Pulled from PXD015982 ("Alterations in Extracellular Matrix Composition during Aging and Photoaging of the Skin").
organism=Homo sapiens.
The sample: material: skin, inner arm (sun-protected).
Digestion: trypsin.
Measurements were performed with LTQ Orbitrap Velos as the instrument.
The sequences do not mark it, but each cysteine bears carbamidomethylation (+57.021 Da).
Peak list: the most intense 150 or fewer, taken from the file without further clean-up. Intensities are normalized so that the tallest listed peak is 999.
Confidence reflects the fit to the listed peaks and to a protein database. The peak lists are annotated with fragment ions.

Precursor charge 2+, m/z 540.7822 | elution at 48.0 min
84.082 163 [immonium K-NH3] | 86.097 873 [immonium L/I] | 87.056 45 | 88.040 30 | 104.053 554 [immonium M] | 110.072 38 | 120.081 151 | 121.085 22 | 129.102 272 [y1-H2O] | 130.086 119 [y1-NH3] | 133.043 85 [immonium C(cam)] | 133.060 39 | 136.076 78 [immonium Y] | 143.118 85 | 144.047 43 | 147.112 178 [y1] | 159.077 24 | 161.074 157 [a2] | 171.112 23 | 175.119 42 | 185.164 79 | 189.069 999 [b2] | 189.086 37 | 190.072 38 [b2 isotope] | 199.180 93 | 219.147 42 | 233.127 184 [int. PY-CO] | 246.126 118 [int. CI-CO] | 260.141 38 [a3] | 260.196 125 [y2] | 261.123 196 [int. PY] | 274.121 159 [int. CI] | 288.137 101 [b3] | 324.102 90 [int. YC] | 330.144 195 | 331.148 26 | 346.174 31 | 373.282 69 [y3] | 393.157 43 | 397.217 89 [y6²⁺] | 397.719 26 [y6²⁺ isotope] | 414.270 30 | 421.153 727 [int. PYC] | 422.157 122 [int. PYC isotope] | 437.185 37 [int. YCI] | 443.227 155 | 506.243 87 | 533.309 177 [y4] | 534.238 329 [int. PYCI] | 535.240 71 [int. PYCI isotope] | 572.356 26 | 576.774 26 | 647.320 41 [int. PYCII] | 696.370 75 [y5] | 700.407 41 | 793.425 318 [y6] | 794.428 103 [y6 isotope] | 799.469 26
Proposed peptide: MGVPYCIIK (very high, 99%)
Calculated mass: 1079.5508 Da; Precursor mass error: -0.8 ppm; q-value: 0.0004; Protein: Large ribosomal subunit protein eL8 (RPL7A, P62424); Location: 177-185; Protein's organism: Homo sapiens; Residues whose order the peaks leave open: M1-G2